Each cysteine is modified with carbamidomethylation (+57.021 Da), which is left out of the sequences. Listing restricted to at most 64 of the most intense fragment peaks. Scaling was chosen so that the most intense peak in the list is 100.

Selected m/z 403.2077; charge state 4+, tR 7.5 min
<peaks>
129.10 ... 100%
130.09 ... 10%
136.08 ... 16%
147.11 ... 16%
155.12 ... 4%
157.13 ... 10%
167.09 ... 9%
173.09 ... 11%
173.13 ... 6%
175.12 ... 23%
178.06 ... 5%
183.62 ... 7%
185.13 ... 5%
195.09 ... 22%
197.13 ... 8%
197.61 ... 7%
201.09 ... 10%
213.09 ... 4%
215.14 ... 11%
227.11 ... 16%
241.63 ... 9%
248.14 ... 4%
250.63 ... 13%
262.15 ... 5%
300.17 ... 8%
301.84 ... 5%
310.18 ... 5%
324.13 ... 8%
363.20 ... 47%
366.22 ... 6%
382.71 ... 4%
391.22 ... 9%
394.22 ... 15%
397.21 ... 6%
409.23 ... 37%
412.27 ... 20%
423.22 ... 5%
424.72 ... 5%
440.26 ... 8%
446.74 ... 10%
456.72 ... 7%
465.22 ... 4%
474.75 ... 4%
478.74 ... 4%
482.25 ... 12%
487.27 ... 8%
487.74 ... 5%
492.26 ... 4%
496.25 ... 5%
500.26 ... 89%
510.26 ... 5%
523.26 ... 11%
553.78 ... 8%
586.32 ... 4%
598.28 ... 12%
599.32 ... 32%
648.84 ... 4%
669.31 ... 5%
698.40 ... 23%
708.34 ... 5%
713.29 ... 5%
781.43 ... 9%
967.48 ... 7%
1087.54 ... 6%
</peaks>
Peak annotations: 175.12 y1+, 262.15 y2+, 363.20 y3+, 500.26 y4+, 250.63 y4++, 599.32 y5+, 300.17 y5++, 698.40 y6+, 423.22 y7++, 487.74 y8++, 1087.54 y9+, 394.22 b4+, 197.61 b4++, 523.26 b5+, 456.72 b8++, 482.25 y4-H2O+, 241.63 y4-H2O++, 781.43 y7-CH4SO+, 391.22 y7-CH4SO++, 478.74 y8-H2O++, 366.22 a4+, 324.13 int GHE
Peptide call: AKGHELEM[Oxidation]VVHTSR - firm, 99%
Modifications: oxidation on M8; Molecular formula: C67H112N22O22S; Calculated mass: 1608.8042 Da; Precursor error: -1.6 ppm; Share of listed intensity explained: 44%; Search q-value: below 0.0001; Precursor neutral mass: 1608.802 Da; Order not shown by the fragments: A1-H4

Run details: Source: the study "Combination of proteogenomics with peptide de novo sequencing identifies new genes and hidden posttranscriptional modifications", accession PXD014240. This sample is of Sordaria macrospora origin. Sample conditions: strain: R19027 (wild type); genotype: wild type; genome: PRJNA391581; material: mycelium; time: 7 days; medium: BMM liquid medium; method: trypsin digestion, pH 8. Proteolytic enzyme: trypsin.